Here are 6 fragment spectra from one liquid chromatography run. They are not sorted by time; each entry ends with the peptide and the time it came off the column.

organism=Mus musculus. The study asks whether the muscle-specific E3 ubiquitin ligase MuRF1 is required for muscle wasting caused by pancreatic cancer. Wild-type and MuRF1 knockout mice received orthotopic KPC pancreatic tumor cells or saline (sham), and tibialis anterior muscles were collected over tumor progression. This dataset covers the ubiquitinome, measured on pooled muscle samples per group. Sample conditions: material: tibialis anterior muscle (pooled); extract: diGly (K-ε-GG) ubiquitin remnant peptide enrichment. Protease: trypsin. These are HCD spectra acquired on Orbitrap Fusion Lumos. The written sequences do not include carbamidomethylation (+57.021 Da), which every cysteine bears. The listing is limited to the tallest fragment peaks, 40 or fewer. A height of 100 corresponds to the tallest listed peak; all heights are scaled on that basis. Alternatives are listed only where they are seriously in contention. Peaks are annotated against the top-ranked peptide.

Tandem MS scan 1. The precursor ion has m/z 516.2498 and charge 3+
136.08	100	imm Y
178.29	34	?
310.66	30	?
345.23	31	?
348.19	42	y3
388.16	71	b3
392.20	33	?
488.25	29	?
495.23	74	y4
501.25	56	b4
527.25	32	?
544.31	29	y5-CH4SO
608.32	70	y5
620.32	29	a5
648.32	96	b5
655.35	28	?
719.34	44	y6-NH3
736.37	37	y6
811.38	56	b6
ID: SYHIFYQIM[Oxidation]SNK, firm
Elution time: 19.7 minutes

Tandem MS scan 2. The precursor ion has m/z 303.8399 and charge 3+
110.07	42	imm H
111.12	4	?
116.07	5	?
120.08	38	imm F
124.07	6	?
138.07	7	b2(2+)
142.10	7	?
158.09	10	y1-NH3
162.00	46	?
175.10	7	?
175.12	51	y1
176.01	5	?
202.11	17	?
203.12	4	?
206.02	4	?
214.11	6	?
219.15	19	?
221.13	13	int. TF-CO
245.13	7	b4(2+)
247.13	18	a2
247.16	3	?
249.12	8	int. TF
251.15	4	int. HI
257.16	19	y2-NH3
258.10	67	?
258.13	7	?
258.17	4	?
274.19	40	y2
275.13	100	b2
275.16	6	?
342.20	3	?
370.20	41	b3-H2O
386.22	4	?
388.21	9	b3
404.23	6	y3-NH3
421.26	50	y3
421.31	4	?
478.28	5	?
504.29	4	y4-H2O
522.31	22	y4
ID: HHITFVR, firm
Elution time: 29.8 minutes

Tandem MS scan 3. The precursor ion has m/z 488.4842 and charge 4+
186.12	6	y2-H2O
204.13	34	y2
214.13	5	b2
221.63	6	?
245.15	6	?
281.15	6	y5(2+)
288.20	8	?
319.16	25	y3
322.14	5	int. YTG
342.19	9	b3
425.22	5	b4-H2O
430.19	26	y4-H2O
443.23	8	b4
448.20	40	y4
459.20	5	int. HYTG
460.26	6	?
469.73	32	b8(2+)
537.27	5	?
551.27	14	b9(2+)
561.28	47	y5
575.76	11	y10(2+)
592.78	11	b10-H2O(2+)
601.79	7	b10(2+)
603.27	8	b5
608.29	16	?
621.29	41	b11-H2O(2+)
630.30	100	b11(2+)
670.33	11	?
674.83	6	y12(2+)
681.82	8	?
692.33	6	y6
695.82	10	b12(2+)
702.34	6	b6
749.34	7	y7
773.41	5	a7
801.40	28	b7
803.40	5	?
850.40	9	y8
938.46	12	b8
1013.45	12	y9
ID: RGQTCVVHYTGMLEDGK, firm
Elution time: 42.3 minutes

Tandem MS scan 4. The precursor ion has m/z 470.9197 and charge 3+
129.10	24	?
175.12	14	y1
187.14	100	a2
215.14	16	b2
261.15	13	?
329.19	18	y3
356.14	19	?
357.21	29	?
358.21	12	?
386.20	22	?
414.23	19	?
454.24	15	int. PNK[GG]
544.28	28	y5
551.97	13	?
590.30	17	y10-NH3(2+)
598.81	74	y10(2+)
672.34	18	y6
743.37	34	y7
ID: TLPNK[GG]AQSQGPR, firm
Elution time: 24.4 minutes

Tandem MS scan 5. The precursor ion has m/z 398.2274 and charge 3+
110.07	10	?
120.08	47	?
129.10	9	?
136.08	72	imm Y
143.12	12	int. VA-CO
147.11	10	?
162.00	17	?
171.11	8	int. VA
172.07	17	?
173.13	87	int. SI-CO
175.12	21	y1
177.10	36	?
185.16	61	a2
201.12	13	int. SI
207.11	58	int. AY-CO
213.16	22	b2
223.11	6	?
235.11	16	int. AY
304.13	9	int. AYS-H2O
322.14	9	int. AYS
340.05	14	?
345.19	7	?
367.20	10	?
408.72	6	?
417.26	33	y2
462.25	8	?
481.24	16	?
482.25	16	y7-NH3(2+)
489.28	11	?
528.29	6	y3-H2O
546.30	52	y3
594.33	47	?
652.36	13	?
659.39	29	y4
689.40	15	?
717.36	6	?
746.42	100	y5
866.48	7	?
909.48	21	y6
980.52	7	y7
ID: IVAYSIEK[GG]R, firm
Elution time: 36.5 minutes

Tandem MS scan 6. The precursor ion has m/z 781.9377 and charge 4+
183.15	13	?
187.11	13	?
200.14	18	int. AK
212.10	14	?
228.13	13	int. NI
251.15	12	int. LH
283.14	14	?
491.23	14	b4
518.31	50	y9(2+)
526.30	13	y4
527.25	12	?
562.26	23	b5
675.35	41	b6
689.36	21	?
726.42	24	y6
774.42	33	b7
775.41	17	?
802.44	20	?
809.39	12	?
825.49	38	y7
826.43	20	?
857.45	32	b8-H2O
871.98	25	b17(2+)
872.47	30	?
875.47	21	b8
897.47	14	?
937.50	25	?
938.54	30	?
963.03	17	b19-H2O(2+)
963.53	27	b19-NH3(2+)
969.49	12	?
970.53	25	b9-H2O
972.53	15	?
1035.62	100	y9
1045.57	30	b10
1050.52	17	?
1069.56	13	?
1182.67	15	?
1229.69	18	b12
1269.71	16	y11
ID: [Gln->pyro-Glu]-QLHEAIVTLGLAKPSSNISFPLVTVHLEK, firm
Elution time: 78.6 minutes